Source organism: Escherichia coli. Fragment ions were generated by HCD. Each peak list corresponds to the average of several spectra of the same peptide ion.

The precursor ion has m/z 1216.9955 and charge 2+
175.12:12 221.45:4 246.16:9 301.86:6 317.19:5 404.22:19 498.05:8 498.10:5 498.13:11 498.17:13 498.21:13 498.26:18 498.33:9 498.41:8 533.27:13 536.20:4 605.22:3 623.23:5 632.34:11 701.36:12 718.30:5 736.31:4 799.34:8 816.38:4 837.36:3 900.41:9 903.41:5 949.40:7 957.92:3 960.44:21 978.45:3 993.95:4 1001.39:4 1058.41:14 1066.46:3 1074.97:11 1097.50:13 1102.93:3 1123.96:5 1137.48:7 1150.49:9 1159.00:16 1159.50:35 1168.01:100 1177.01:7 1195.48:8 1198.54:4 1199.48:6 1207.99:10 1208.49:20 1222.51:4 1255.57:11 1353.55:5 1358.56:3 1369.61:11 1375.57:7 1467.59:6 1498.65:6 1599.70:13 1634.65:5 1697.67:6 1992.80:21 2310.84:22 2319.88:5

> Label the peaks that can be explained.
1168.01,prec-H3PO4²⁺
960.44,y10-H3PO4
1208.49,prec-NH3²⁺
404.22,y4
1058.41,y10
533.27,y5
1097.50,y11-H3PO4
1599.70,y16-H3PO4
175.12,y1
701.36,y7-H3PO4
1369.61,y14-H3PO4
632.34,y6
1074.97,y21-H3PO4²⁺
1255.57,y13-H3PO4
1207.99,prec-H2O²⁺
900.41,y18-H3PO4²⁺
246.16,y2
799.34,y7
1195.48,y11
1375.57,b13
949.40,y18²⁺
1137.48,b11
1467.59,y14
1498.65,y15-H3PO4
1697.67,y16
317.19,y3
1123.96,y21²⁺
1353.55,y13
623.23,b6
1634.65,b16
903.41,y9-H3PO4
718.30,b7-H2O
536.20,b5
736.31,b7
1198.54,y12-H3PO4
816.38,y8-H3PO4
1001.39,y9
605.22,b6-H2O
957.92,y19-H3PO4²⁺
1358.56,b13-NH3
837.36,b8

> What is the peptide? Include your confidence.
ADYADSLTENGTHGSDS[+79.9663]VESAAR
Probability correct: 99%

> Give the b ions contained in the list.
b5, b6, b7, b8, b11, b13 and b16.

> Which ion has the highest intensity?
You are looking at prec-H3PO4²⁺ at m/z 1168.01, which corresponds to the whole peptide after loss of phosphoric acid.